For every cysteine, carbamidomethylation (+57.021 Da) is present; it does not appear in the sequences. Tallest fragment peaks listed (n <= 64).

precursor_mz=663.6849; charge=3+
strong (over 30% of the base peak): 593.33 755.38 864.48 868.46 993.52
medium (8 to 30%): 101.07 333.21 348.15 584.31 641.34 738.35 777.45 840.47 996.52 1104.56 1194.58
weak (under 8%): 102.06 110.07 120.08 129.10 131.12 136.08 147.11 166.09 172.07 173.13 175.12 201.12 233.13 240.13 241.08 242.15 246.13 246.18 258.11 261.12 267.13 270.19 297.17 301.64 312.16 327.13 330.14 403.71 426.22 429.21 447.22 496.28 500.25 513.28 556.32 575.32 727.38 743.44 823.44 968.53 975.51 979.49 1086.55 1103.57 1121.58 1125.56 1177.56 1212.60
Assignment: IRENAGNLQESLAPYSVK
Assignment confidence: very high
Also possible: none found
Theoretical neutral mass: 1988.0327 Da; Error: +0.1 ppm; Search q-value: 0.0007; Residues the ladder does not order: I1-R2, E3-N4, L12-A13
Identified fragments:
101.07: immonium Q
102.06: immonium E
129.10: y1-H2O
136.08: immonium Y
147.11: y1
172.07: internal-GN
173.13: internal-SL-CO
201.12: internal-SL
233.13: internal-PY-CO
242.15: internal-LQ
246.18: y2
258.11: internal-QE
261.12: internal-PY
270.19: b2
297.17: y5++
330.14: internal-PYS-H2O
333.21: y3
348.15: internal-PYS
426.22: b8-NH3++
447.22: internal-PYSV
496.28: y4
513.28: b4
556.32: a5
575.32: y5-H2O
584.31: b5
593.33: y5
641.34: b6
727.38: a7
738.35: b7-NH3
755.38: b7
777.45: y7
840.47: a8
864.48: y8
868.46: b8
968.53: a9
975.51: y9-H2O
979.49: b9-NH3
993.52: y9
996.52: b9
1103.57: y10-H2O
1104.56: y10-NH3
1121.58: y10
1125.56: b10
1194.58: b11-H2O
1212.60: b11

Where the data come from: The sample was obtained from Xenopus laevis. Sample details: material: calvaria bone (frontoparietal); time: stage NF60 (metamorphic tadpole). Protease: trypsin. Instrument used: Q Exactive HF-X. Fragment peaks have been charge-reduced to 1+ wherever their charge could be determined.